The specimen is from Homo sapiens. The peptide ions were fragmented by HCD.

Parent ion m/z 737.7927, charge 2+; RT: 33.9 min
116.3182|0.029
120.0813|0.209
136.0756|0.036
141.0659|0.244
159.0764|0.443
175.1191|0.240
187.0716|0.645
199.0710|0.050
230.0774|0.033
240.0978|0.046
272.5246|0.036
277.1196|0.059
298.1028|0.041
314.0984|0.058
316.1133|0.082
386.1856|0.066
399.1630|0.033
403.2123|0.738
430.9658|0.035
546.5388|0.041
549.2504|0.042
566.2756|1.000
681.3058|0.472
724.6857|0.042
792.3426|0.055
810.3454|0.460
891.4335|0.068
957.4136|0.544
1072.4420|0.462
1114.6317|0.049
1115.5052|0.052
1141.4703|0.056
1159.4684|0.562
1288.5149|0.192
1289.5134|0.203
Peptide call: GEESDFEDYPMR
Est. probability: 99%
Could also be: none found
PTMs: none
Elemental formula: C62H87N15O25S
Mass error: -0.7 ppm
Bonds covered: 9 of 11
Protein's organism: Homo sapiens
Order not shown by the fragments: G1-E2, P10-M11
Fragment matches: imm(F) at 120.0813, imm(Y) at 136.0756, a2 at 159.0764, y1 at 175.1191, b2 at 187.0716, internal FE at 277.1196, b3-18 at 298.1028, b3 at 316.1133, y3-17 at 386.1856, y3 at 403.2123, y4-17 at 549.2504, y4 at 566.2756, y5 at 681.3058, y6 at 810.3454, y7 at 957.4136, y8 at 1072.4420, y9-18 at 1141.4703, y9 at 1159.4684, y10 at 1288.5149, y10 iso1 at 1289.5134